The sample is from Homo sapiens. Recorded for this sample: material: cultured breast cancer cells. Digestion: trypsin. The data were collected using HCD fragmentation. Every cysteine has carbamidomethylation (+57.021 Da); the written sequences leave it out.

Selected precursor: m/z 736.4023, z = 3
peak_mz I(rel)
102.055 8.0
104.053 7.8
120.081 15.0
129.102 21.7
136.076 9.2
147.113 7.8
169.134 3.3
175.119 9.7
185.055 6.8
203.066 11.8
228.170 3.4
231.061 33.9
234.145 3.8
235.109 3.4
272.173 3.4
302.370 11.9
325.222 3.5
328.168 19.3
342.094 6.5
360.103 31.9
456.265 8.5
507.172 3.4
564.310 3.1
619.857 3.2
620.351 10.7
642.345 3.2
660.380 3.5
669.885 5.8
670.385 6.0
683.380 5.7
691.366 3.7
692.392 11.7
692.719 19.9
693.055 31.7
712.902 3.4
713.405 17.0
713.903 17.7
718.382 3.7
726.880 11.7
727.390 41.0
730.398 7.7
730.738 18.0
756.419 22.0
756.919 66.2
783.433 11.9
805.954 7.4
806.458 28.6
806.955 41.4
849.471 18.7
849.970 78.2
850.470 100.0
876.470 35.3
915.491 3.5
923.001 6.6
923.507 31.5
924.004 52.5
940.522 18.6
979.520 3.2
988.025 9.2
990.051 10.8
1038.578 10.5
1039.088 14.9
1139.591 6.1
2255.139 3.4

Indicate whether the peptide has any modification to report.
No, there is none to report.

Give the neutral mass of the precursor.
The neutral mass is 2206.185 Da, from (m/z − 1.00728) × 3.

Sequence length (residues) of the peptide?
A total of 19 residues.

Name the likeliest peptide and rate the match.
#1 MPVKWIAIESLADRVYTSK (very strong)

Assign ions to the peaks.
y1 147.11, y2 234.15, y10 1139.59, y12 2+ 691.37, y13 2+ 726.88, y14 2+ 783.43, y15 2+ 876.47, y16 2+ 940.52, y17 2+ 990.05, y18 2+ 1038.58, y18 3+ 692.72, b3 328.17, b4 456.27, b5 642.35, b12 2+ 670.39, b14 2+ 805.95, y1-H2O 129.10, y13-NH3 2+ 718.38, precursor-H2O 3+ 730.40, precursor-NH3 3+ 730.74, int. PVK 325.22, immonium E 102.06, immonium M 104.05, immonium Y 136.08, y18 3+ iso1 693.06, y18 2+ iso1 1039.09